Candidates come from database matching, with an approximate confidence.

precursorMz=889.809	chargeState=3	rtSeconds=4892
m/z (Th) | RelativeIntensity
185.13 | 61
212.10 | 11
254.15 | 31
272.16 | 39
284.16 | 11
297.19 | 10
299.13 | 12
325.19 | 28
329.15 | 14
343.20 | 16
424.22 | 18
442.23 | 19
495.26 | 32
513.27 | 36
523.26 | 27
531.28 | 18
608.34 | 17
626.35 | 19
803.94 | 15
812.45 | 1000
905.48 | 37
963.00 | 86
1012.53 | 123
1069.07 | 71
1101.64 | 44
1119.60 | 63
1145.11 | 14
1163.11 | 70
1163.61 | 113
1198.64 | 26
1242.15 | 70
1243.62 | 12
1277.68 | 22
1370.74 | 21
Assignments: 1101.64 y10 | 1370.74 y13 +PGD | 812.45 y15++ +PR | 905.48 y17++ +AD | 963.00 y18++ +D | 1012.53 y19++ +V | 1069.07 y20++ +L | 1119.60 y21++ +T | 1163.11 y22++ +S | 1242.15 y24++ +SA | 1277.68 y25++ +A | 185.13 b2 +IA | 272.16 b3 +S | 343.20 b4 +A | 531.28 b6 +ST | 803.94 y15-NH3++ | 254.15 b3-H2O | 325.19 b4-H2O | 513.27 b6-H2O | 626.35 b7-H2O | 523.26 PRPGD internal | 1163.61 y22++ isotope
Call: IASASTLVDADPRPGDLVATQGLFPR - confident, 99%
Modifications: none | Chemical formula: C117H191N33O38 | Calculated mass: 2666.4028 Da | Explained intensity: 91% | Bond coverage: 12 of 25 | Species: Paracoccus denitrificans | Measured neutral mass: 2666.405 Da | Residues the ladder does not order: A10-D11, P12-R13, P14-D16, L17-R26

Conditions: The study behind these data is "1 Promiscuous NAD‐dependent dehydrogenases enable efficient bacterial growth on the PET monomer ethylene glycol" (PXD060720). Sample organism: Paracoccus denitrificans SD1. Sample conditions: material: cells. The digestion used trypsin. The instrument in this experiment was Orbitrap Exploris 480; ions were fragmented by HCD.